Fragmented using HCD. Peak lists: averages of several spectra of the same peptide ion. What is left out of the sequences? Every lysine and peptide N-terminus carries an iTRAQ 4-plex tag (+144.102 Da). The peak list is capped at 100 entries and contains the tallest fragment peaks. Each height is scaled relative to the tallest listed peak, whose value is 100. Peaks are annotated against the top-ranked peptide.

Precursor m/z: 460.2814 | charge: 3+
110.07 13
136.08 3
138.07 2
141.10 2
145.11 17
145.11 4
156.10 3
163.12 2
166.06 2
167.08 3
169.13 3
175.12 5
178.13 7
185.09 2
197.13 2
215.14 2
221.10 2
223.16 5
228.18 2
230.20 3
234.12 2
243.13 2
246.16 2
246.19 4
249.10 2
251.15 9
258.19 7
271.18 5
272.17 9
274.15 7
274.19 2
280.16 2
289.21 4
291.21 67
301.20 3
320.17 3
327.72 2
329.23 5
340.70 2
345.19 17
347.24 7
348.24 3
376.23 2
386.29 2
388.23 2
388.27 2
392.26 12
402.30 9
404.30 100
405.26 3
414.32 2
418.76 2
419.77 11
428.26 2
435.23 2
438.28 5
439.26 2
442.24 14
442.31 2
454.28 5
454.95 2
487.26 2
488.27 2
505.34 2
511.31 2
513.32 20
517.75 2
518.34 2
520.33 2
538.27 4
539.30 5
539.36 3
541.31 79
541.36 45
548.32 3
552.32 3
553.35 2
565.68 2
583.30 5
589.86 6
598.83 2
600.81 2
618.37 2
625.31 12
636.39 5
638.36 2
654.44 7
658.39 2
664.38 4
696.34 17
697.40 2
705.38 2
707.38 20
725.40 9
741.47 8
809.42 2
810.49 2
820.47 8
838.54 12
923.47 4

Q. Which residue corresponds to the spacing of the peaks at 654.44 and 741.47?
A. Subtraction gives 87.03, which matches the residue mass of serine (S) (87.03).

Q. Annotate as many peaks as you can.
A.
ion	m/z
y1 +K	291.21
y2 +L	404.30
y3 +H	541.36
y3++	271.18
y4 +L	654.44
y4++	327.72
y5 +S	741.47
y6++ +P	419.77
y9++ +APV	553.35
b1 +E	274.15
b2 +A	345.19
b3 +P	442.24
b4 +V	541.31
b5 +P	638.36
b6 +S	725.40
b8++ +LH	488.27
y1-NH3	274.19
y2-H2O	386.29
b6-H2O	707.38
b7-H2O	820.47
a1	246.16
a4	513.32
a6	697.40
precursor-H2O+++	454.28
internal PS-H2O	167.08
internal PV-CO	169.13
internal PS	185.09
internal PV	197.13
internal LH-CO	223.16
internal LH	251.15
internal PSLH	435.23
internal PSLHL	548.32
imm. H	110.07
cleaved tag	145.11

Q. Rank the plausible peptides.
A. EAPVPSLHLK, near certain, 99%

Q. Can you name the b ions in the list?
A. b1, b2, b3, b4, b5, b6 and b8.